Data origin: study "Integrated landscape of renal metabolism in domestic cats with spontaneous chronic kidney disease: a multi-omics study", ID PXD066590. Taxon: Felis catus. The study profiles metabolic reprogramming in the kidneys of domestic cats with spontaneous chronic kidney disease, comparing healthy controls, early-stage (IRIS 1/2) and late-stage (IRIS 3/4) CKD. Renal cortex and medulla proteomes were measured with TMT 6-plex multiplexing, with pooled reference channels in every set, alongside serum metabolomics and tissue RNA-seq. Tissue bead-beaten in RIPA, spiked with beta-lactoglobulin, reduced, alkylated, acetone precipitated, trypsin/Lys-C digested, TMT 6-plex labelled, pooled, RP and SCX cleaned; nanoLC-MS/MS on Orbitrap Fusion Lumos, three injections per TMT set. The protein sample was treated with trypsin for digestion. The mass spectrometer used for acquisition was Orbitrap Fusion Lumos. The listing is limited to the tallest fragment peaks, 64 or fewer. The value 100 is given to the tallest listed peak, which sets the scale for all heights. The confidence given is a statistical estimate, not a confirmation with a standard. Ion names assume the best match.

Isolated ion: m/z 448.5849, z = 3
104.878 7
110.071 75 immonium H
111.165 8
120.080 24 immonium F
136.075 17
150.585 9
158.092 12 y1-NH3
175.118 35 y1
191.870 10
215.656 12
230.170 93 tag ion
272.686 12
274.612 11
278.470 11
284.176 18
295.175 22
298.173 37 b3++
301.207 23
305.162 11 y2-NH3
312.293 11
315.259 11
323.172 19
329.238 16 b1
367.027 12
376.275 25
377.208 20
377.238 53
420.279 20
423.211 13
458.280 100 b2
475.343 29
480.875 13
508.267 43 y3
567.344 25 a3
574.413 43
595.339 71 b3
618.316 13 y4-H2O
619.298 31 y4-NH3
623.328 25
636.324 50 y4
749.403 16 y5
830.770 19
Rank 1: [TMT6plex]-VEHIQWFR
Estimated confidence: near certain
Modifications: a TMT 6/10/11-plex tag on the N-terminus
Chemical formula: C61[13C]4H95N16[15N]O14
Monoisotopic mass: 1342.7349 Da
Mass error: -1.5 ppm
Matched intensity: 58%
Cleavages seen: 6 of 7
Protein match: Small ribosomal subunit protein mS31 (MRPS31, A0ABI7YPZ7)
Location: 362-369
Taxon: Felis catus
Measured neutral mass: 1342.733 Da